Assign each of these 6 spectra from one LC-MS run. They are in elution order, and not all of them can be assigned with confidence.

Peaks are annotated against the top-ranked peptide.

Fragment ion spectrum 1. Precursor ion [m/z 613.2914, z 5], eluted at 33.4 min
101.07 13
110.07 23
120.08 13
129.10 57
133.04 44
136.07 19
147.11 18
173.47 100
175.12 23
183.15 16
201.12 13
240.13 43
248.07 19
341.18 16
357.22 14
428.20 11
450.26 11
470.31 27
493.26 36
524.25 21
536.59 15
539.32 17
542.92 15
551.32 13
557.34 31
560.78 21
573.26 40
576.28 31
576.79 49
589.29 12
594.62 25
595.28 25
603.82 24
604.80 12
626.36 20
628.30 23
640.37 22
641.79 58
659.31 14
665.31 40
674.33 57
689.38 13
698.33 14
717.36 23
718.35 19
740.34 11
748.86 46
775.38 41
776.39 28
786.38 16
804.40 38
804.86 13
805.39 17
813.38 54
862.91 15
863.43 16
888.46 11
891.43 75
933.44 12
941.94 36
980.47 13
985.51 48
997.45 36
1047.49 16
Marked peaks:
891.43: b8
641.79: y10++
813.38: y13++
748.86: y12++
133.04: C(cam) immonium
573.26: y9++
804.40: b7
941.94: y16++
557.34: b5
470.31: b4
594.62: y15+++
628.30: y16+++
175.12: y1
717.36: b6
110.07: H immonium
248.07: internal-SC[Carbamidomethyl]
539.32: b5-H2O
786.38: b7-H2O
862.91: y14++
357.22: b3
698.33: y11++
101.07: Q immonium
804.86: y13-NH3++
201.12: internal-VT
120.08: b2-NH3++
740.34: y12-NH3++
428.20: y10+++
First choice: RVTLSC[Carbamidomethyl]SSC[Carbamidomethyl]QTGVETIHGQQQEDRER via the M+1 peak
Est. probability: 0.99
Cleavages seen: 15 of 25
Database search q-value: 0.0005

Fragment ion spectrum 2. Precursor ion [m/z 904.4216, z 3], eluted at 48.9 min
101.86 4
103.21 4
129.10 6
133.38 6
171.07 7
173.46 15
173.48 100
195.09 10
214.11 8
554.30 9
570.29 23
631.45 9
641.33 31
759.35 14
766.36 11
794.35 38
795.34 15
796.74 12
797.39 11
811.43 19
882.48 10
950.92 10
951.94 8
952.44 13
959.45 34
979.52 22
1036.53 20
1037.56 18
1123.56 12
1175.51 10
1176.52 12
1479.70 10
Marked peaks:
794.35: b8
959.45: y22++
641.33: y7
570.29: y6
979.52: y11
1036.53: y12
811.43: y9
1123.56: y13
1176.52: b12 isotope
766.36: a8
882.48: y10
950.92: b21++
195.09: b2
1175.51: b12
1479.70: y17
171.07: internal-P[Oxidation]G
First choice: GHP[Oxidation]GLQGMP[Oxidation]GPNGPSGDSGPAGIAGP[Oxidation]AGPR
Est. probability: 0.15
Other possibilities: GHP[Oxidation]GLQGMP[Oxidation]GPNGPSGDSGPAGIAGPAGP[Oxidation]R (0.15)
The peaks do not settle the modification site.

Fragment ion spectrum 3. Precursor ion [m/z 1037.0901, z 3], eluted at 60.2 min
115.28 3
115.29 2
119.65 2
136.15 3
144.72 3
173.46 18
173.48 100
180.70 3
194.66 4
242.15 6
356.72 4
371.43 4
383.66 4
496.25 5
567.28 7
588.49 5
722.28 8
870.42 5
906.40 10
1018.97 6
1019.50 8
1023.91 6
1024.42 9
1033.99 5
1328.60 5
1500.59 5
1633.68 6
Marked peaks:
1024.42: y18++ isotope
722.28: y12++
567.28: y5
1023.91: y18++
496.25: y4
1500.59: y13
First choice: ALEVEEC[Carbamidomethyl]AC[Carbamidomethyl]PQGYTGPSC[Carbamidomethyl]QEC[Carbamidomethyl]DAGYTR via the M+1 peak
Est. probability: 0.60

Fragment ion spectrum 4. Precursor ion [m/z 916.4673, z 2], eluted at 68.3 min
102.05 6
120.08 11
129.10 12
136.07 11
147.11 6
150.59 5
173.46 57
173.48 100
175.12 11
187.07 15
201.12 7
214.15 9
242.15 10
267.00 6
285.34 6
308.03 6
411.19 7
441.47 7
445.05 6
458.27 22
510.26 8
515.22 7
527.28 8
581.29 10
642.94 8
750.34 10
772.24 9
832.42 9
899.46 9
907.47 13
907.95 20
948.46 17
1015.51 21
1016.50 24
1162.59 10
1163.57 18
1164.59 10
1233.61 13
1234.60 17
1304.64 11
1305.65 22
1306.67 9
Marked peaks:
1016.50: y10
1305.65: y13
458.27: y4
907.95: p-NH3++
1163.57: y11
1234.60: y12
907.47: p-H2O++
120.08: F immonium
175.12: y1
581.29: b6-NH3
242.15: b2
214.15: a2
510.26: b5-NH3
527.28: b5
411.19: b4-NH3
102.05: E immonium
First choice: QLGEVAAFGGSN[Deamidated]IEPSVR
Est. probability: 0.75

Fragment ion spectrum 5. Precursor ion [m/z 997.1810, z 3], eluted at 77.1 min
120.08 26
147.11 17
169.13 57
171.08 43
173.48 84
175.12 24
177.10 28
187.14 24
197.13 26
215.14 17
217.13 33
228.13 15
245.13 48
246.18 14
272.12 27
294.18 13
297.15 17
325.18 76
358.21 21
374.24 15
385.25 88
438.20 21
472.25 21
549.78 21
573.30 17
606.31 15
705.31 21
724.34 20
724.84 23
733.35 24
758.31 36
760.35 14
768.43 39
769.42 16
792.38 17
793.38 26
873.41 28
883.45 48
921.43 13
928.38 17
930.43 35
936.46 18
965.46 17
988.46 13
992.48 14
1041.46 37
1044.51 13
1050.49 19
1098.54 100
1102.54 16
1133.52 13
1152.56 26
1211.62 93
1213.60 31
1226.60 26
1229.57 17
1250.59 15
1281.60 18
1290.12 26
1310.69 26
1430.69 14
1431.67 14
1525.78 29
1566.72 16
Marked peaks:
1098.54: y10
1211.62: y11
325.18: internal-PVQ
883.45: y8
768.43: y7
1525.78: y14
1310.69: y12
1290.12: y23++
120.08: F immonium
197.13: b2-H2O
1152.56: y21++
187.14: a2
472.25: internal-PVQF
549.78: y10++
1281.60: y23-NH3++
215.14: b2
147.11: y1
573.30: internal-PVQFT
769.42: b7-H2O
1250.59: b23-NH3++
606.31: y11++
374.24: y3
246.18: y2
294.18: b3-H2O
First choice: LTPVQFTGYQETVNTVITNN[Deamidated]GHTVQVK
Est. probability: 0.90
Precursor error: +0.6 ppm
Cleavages seen: 12 of 26
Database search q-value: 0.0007

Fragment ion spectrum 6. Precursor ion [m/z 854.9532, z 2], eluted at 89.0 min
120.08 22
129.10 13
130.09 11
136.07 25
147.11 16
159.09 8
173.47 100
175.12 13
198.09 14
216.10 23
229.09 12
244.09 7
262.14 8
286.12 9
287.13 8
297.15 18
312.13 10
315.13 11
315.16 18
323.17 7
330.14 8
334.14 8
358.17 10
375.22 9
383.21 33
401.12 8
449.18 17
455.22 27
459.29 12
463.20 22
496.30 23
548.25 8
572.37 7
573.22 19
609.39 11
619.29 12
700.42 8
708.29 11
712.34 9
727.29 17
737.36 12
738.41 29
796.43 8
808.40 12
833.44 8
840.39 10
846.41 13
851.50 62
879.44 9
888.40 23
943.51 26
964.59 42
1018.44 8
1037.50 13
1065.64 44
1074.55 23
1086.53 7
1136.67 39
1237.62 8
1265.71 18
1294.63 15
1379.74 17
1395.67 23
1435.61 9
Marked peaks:
851.50: y7
1065.64: y9
964.59: y8
1136.67: y10
383.21: y3
738.41: y6
496.30: y4
573.22: b6
1265.71: y11
727.29: b8-H2O
175.12: y1
229.09: b3
315.13: internal-NEA
312.13: b4-H2O
330.14: b4
796.43: y15-NH3++
First choice: [Carbamyl]-GAGTNEATIIEIIAHR
Est. probability: 0.85
Precursor error: +0.8 ppm
Cleavages seen: 11 of 15
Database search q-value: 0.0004

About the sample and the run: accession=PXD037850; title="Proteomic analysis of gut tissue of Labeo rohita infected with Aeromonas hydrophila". organism=Labeo rohita. The sample: material: intestine tissue; treatment: vehicle (PBS injection); time: 48 hours post infection. enzyme=trypsin. Fragment spectra were generated by HCD and measured on Orbitrap Fusion.